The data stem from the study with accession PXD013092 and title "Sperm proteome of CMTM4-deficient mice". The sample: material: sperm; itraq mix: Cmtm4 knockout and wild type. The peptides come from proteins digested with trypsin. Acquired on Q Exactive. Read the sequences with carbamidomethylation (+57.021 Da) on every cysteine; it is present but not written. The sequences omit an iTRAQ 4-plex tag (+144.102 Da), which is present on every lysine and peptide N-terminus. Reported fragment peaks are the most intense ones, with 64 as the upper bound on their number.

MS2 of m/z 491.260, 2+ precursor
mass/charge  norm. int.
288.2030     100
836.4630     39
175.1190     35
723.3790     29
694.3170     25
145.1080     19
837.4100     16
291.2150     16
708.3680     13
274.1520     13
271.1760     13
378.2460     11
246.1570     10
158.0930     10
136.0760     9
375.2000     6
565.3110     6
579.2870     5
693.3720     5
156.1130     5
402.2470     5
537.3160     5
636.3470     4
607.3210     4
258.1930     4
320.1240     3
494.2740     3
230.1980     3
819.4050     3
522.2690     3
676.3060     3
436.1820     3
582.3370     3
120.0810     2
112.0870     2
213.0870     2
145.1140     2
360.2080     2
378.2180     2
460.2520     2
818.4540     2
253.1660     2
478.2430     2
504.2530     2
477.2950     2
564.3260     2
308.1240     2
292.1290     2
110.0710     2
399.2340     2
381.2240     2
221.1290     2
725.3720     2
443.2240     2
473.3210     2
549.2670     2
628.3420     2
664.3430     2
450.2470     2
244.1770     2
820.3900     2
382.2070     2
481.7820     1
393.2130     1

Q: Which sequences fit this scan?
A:
- ETFGDLR [very high]

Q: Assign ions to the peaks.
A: 112.0870 Imm-R-NH3, 120.0810 Imm-F, 145.1080 intact tag, 158.0930 y1-NH3, 175.1190 y1, 246.1570 a1, 271.1760 y2-NH3, 274.1520 b1, 288.2030 y2, 320.1240 int(FGD), 375.2000 b2, 443.2240 y4-NH3, 460.2520 y4, 494.2740 a3, 504.2530 b3-H2O, 522.2690 b3, 579.2870 b4, 607.3210 y5, 676.3060 b5-H2O, 694.3170 b5, 708.3680 y6

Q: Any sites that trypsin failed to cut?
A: None were missed.

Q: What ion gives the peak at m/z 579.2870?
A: m/z 579.2870 is b4: the first 4 residues (ETFG), charge 1+.